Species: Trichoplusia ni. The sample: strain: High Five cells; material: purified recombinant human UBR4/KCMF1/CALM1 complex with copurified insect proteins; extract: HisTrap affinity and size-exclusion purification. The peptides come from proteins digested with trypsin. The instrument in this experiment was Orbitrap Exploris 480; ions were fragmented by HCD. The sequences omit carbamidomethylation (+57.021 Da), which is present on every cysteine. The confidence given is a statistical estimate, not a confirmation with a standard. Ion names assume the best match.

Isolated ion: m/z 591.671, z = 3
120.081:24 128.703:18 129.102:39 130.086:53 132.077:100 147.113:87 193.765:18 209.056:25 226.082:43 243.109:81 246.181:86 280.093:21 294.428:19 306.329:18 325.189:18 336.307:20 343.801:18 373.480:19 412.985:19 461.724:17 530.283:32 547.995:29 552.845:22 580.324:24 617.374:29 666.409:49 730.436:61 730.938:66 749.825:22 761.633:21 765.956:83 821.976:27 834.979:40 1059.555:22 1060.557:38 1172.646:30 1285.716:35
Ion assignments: {"147.11": "y1 +K", "246.18": "y2 +V", "552.85": "y9++", "666.41": "y11++ +VQ", "730.44": "y12++ +Q", "765.96": "y13++ +A", "243.11": "b2 +NQ", "129.10": "y1-H2O", "130.09": "y1-NH3", "226.08": "b2-NH3", "120.08": "imm(F)", "730.94": "y12++ M+1"}
Possible identities: {"NQAQVQRSFLEILVK": "fairly high, 90%"}
Formula: C79H133N23O23
Intensity explained: 50%
Bond coverage: 6 of 14
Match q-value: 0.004
From protein: LOW QUALITY PROTEIN: nuclear pore complex protein Nup205 (LOC113493667, A0A7E5VGK5)
Order taken from the database: N1-Q2, V5-Q6, R7-L13